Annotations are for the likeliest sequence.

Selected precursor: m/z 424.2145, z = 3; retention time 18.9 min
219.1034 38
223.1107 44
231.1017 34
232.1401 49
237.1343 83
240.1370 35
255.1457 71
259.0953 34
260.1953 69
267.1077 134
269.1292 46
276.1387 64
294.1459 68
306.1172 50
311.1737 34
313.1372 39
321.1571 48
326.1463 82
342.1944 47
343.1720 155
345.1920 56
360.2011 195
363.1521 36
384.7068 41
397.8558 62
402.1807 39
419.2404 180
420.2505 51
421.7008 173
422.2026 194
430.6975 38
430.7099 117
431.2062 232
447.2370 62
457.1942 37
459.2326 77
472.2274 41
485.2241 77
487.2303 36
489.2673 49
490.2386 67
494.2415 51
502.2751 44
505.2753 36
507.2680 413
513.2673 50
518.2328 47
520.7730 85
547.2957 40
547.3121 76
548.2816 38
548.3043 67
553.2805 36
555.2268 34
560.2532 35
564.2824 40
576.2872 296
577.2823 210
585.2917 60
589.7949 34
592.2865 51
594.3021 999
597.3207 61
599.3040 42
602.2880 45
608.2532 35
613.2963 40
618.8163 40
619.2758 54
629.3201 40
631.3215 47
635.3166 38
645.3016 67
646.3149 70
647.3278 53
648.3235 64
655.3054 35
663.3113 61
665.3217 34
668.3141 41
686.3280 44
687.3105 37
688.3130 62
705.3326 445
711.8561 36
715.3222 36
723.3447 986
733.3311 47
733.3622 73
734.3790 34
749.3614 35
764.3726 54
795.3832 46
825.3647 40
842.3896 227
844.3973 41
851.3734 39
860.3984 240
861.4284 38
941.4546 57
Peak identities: y2 = 232.14, y3 = 360.20, y4 = 507.27, y5 = 594.30, y6 = 723.34, y7 = 860.40, y7^2 = 430.71, y10^2 = 585.29, b5 = 548.28, b7 = 764.37, y3-17 = 343.17, y4-17 = 490.24, y5-18 = 576.29, y5-17 = 577.28, y6-18 = 705.33, y7-18 = 842.39, y7-18^2 = 421.70, y8-18 = 941.45, y9-18^2 = 520.77, b3-18 = 294.15, int. VH = 237.13, int. HE = 267.11, int. Q(-nh3)VVH = 447.24
ID: TQ(-nh3)VVHESFQGR (fair)
Measured neutral mass: 1269.622 Da

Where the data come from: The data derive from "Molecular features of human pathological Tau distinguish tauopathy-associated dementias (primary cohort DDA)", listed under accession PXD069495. In terms of species, the sample is from Homo sapiens. Sample conditions: material: cerebral cortex; clinical group: Alzheimer disease; extract: sarkosyl-insoluble fraction. Digestion: trypsin. The instrument was timsTOF Pro.